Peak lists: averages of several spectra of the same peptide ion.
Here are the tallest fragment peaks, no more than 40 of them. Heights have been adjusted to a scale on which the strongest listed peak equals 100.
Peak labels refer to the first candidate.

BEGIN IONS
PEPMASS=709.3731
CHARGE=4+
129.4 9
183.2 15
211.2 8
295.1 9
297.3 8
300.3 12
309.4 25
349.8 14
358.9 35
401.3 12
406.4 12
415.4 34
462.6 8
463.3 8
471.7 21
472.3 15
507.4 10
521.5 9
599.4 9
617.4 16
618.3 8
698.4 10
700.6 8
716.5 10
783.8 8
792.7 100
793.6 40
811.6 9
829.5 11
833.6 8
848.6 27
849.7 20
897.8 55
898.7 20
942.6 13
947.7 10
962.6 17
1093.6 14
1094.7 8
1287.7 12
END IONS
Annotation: {"y4": 507.4, "y7 +PMI": 848.6, "y8 +N": 962.6, "y9 +M": 1093.6, "y11 +GH": 1287.7, "y14²⁺ +PAQ": 792.7, "y16²⁺ +PL": 897.8, "b6": 617.4, "b6²⁺": 309.4, "b7 +V": 716.5, "b7²⁺": 358.9, "b8 +L": 829.5, "b8²⁺": 415.4, "b9 +L": 942.6, "b10²⁺ +V": 521.5, "b5-NH3": 463.3, "b6-H2O": 599.4, "b7-H2O": 698.4, "b8-H2O": 811.6, "b6 13C": 618.3, "y9 13C": 1094.7}
Potential peptides:
* EHGGVHVLLVPLPAQGHMNPMIQFGR | 0.90
Mods: none | Theoretical neutral mass: 2833.4632 Da

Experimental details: Source species: Zea mays. The method of fragmentation was HCD. Fragment tolerance: 0.5 m/z.